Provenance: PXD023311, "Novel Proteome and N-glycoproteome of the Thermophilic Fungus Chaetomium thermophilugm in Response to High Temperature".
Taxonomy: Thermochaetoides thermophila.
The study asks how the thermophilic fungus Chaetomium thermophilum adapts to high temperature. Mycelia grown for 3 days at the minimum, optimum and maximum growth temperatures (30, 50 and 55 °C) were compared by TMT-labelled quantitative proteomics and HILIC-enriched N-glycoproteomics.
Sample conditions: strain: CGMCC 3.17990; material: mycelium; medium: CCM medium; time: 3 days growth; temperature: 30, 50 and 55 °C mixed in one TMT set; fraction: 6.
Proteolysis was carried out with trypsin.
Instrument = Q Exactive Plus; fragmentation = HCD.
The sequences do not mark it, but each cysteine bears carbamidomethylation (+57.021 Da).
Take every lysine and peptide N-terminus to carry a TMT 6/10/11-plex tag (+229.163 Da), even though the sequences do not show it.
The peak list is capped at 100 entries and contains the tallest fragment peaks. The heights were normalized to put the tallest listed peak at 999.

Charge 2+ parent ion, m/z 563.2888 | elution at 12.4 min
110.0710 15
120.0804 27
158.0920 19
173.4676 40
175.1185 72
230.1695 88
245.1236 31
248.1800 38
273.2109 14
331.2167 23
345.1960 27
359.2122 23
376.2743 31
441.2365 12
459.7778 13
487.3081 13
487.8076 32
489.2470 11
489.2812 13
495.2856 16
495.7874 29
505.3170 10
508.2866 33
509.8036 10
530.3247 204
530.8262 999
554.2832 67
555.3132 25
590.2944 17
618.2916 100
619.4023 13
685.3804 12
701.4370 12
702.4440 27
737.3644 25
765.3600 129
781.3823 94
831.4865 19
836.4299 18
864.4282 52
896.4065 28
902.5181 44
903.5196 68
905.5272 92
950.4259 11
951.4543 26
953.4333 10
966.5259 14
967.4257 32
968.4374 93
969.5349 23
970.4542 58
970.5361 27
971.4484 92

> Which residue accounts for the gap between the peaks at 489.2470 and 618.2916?
The step is 129.0446; glutamate (E) has residue mass 129.0426 and matches it.

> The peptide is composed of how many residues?
8 residues in total.

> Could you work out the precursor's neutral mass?
Neutral mass: 1124.563 Da; formula: (m/z − 1.00728) × 2.

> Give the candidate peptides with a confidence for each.
DGSEFVSR - 99%

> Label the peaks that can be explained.
175.1185 y1 +R; 508.2866 y4 +FVS; 781.3823 y7 +GSE; 345.1960 b1 +D; 489.2470 b3 +GS; 618.2916 b4 +E; 765.3600 b5 +F; 864.4282 b6 +V; 951.4543 b7 +S; 158.0920 y1-NH3; 245.1236 y2-NH3; 590.2944 a4; 737.3644 a5; 836.4299 a6; 554.2832 precursor-H2O^2; 120.0804 imm F; 230.1695 tag ion

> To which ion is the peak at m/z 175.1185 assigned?
That peak, m/z 175.1185, is y1: the last residue (R), charge 1+.

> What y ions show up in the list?
y1, y4 and y7.

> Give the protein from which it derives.
RNA recognition motif-containing protein (CTHT_0033710, G0S5V0, Chaetomium thermophilum), residues 146 to 153.